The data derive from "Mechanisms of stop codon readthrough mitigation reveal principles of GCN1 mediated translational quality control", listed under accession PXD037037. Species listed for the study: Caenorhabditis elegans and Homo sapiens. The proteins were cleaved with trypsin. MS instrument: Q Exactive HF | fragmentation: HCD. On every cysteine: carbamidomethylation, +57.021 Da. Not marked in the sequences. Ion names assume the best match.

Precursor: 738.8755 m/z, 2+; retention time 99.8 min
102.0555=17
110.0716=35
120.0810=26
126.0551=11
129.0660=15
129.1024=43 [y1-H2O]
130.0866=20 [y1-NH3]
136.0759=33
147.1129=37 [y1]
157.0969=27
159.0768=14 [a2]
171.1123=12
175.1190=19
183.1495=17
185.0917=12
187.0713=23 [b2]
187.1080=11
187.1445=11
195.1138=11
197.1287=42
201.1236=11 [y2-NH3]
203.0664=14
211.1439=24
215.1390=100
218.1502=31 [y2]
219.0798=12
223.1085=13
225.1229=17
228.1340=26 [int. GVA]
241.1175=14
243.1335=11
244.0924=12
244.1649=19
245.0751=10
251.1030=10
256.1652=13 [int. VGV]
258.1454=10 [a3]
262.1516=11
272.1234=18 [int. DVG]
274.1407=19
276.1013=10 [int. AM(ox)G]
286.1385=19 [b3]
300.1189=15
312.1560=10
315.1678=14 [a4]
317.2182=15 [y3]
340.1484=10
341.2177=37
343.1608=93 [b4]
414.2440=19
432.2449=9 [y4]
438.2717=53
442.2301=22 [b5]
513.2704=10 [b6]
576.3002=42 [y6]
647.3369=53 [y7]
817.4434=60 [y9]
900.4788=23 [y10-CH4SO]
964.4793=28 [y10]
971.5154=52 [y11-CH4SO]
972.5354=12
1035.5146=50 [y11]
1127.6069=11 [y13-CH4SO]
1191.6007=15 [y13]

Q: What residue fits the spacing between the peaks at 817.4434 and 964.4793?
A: The distance between the peaks is 147.0359, which fits the residue mass of methionine (M) with oxidation, 147.0354.

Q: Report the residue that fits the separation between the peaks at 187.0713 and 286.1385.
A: Delta = 99.0672; match: valine (V) (residue mass 99.0684).

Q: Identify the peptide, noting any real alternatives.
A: ADVGVAM(ox)GLAGSDVAK
Conf.: 99%

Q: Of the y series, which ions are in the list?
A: y1, y2, y3, y4, y6, y7, y9, y10, y11 and y13.

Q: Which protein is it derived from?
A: Cation-transporting P-type ATPase N-terminal domain-containing protein (catp-3, O16331, Caenorhabditis elegans), residues 760 to 775; it is shared, with other genes numbering 1.

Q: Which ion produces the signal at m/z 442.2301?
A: m/z 442.2301 represents b5, namely the first 5 residues (ADVGV), charge 1+.